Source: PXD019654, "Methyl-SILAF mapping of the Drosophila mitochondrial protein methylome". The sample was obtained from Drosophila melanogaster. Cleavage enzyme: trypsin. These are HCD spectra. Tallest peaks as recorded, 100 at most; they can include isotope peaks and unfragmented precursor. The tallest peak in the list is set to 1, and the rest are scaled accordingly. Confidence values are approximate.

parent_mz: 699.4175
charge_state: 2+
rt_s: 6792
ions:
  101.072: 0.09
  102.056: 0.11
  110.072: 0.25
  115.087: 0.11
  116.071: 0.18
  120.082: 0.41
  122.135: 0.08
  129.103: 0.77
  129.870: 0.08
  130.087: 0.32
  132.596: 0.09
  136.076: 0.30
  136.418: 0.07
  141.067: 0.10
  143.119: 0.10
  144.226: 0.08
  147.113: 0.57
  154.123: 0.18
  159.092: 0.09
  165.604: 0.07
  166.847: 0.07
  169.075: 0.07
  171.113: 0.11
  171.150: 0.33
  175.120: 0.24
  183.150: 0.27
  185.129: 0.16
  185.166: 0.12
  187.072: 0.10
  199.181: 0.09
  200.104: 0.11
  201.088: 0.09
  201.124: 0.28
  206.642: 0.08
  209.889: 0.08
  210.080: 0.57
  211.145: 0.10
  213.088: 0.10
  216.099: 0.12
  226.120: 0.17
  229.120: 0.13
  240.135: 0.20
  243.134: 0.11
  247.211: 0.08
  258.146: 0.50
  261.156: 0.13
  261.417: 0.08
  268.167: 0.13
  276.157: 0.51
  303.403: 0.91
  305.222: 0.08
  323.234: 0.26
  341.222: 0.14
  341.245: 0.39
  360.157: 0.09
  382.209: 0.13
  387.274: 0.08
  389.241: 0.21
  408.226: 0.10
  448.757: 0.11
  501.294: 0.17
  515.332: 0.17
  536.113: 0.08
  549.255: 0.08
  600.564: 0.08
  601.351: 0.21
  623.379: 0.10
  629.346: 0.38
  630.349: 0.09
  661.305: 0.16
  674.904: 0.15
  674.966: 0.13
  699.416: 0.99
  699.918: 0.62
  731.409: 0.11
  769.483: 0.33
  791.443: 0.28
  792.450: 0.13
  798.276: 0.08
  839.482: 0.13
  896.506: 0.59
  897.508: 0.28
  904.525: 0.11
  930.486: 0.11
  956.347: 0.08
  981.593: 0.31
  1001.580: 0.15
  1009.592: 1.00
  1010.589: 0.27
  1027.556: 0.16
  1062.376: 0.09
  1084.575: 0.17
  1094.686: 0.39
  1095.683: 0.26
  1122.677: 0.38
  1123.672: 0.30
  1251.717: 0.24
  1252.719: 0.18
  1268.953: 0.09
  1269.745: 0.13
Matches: {"IREMVPLGLIEK": "95%"}
Molecular formula: C63H112N16O17S
Monoisotopic mass: 1396.8112 Da
Mass error: +6.6 ppm
Bonds covered: 6 of 11
Observed mass: 1396.820 Da
Annotated peaks: 102.056 = imm E, 129.103 = y1-H2O, 130.087 = y1-NH3, 147.113 = y1, 258.146 = y2-H2O, 268.167 = internal-PLG, 276.157 = y2, 382.209 = b3-NH3, 389.241 = y3, 448.757 = b8²⁺, 601.351 = a5, 623.379 = internal-PLGLIE, 629.346 = b5, 630.349 = b5+i, 699.416 = precursor²⁺, 699.918 = precursor²⁺+i, 769.483 = y7, 839.482 = b7, 896.506 = b8, 897.508 = b8+i, 981.593 = y9-H2O, 1009.592 = b9, 1010.589 = b9+i, 1094.686 = a10, 1095.683 = a10+i, 1122.677 = b10, 1123.672 = b10+i, 1251.717 = b11, 1252.719 = b11+i